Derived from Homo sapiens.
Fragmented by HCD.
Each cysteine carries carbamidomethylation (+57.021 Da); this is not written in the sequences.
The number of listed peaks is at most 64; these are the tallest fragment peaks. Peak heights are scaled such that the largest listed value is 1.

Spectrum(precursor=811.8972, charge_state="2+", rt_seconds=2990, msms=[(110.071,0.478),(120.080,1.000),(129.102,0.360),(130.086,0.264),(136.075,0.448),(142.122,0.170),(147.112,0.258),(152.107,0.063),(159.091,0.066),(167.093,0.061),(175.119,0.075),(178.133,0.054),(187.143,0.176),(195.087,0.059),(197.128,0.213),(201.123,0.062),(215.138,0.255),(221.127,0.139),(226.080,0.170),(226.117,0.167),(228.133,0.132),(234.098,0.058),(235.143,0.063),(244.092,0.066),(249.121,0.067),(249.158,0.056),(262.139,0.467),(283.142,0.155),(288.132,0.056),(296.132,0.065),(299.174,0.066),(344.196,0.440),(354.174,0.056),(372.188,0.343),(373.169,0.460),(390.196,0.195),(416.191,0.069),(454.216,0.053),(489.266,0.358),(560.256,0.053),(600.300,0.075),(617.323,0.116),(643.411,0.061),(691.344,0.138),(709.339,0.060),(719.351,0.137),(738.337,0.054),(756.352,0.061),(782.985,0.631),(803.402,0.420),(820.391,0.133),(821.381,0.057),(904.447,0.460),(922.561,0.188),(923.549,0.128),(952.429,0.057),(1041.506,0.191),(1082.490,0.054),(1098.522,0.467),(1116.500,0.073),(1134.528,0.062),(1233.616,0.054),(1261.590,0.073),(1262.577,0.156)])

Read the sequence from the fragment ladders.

Charge 2+ and m/z 811.8972 put the neutral mass of the precursor at 1621.780 Da.

Reading the y ions from the C-terminus, with water plus a proton (19.018) as the start:
y1 147.112: +128.094 = K
y2 262.139: +115.027 = D
y3 390.196: +128.057 = Q
y4 489.266: +99.070 = V
y5 617.323: +128.057 = Q
y6 803.402: +186.079 = W
y7 904.447: +101.045 = T
y8 1041.506: +137.059 = H
y9 1098.522: +57.016 = G
y10 1261.590: +163.068 = Y
Between the last y ion and the whole peptide (MH+): 361.20 = an unassigned stretch

We read the b series from the N-terminus, starting from a proton (1.007):
b2 215.138: +214.131 = possibly L/I + T (order not shown)
b? 719.351: +504.213 = an unassigned stretch
b? 820.391: +101.040 = T
b? 1134.528: +314.137 = possibly Q + W (order not shown)
b? 1233.616: +99.088 = V
Going from the last b ion to the whole peptide (MH+ minus water): 371.16 = an unassigned stretch

b 215.138 plus y 1261.590 differs from the neutral mass plus two protons by 147.07 = F

Putting the steps together: <gap 214.131>FYGHTWQVQDK. This is not a full sequence.

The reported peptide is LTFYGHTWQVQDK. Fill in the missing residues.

- LT: calculated 214.132, observed 214.131
Total: 1621.789 Da calculated, 1621.780 Da from the precursor.

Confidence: 0.99
Annotated peaks:
  110.071 H immonium
  120.080 F immonium
  129.102 y1-H2O
  130.086 y1-NH3
  136.075 Y immonium
  147.112 y1
  159.091 W immonium
  167.093 int GH-CO
  187.143 a2
  195.087 int GH
  197.128 b2-H2O
  215.138 b2
  221.127 int TF-CO
  228.133 int QV
  244.092 int QD
  249.121 int TF
  262.139 y2
  288.132 int TW
  296.132 int GHT
  344.196 b3-H2O
  372.188 y3-H2O
  373.169 y3-NH3
  390.196 y3
  416.191 int TWQ
  489.266 y4
  600.300 y5-NH3
  617.323 y5
  719.351 b6
  803.402 y6
  820.391 b7
  904.447 y7
  1041.506 y8
  1098.522 y9
  1134.528 b9
  1233.616 b10
  1261.590 y10